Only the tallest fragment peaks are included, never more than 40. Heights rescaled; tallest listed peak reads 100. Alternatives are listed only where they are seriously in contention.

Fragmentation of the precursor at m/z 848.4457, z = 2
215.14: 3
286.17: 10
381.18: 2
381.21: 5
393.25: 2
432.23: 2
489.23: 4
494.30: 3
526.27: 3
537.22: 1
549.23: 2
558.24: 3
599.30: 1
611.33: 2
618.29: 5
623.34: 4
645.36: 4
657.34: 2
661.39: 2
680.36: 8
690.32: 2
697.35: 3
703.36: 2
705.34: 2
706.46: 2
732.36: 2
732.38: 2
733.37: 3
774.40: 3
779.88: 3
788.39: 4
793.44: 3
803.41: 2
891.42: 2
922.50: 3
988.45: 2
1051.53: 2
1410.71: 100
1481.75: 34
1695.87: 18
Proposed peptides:
1. TLAPVYEELGELYAK [almost certain]
PTMs: none; Elemental formula: C79H122N16O25; Precursor mass error: +0.1 ppm; Bond coverage: 10 of 14; Protein match: Protein disulfide isomerase MPD2 (MPD2, Q99316); Protein positions: 61-75; Organism: Saccharomyces cerevisiae; Precursor neutral mass: 1694.877 Da; Order not fixed by the main ion series: T1-L2, V5-Y6, Y13-K15
What each peak is: 215.14 = b2+; 286.17 = b3+; 381.21 = y3+; 489.23 = PVYE internal; 494.30 = y4+; 526.27 = y9++; 599.30 = y10-NH3++; 623.34 = y5+; 645.36 = b6+; 657.34 = y11++; 680.36 = y6+; 697.35 = y12-NH3++; 732.38 = y13-H2O++; 774.40 = b7+; 793.44 = y7+; 922.50 = y8+; 1051.53 = y9+; 1410.71 = y12+; 1481.75 = y13+; 1695.87 = precursor+

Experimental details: The sample derives from Saccharomyces cerevisiae. The sample: strain: BY4741; material: isolated vacuoles; genotype: vps35 deletion; time: stationary phase. The protease here was trypsin. The data come from timsTOF Pro.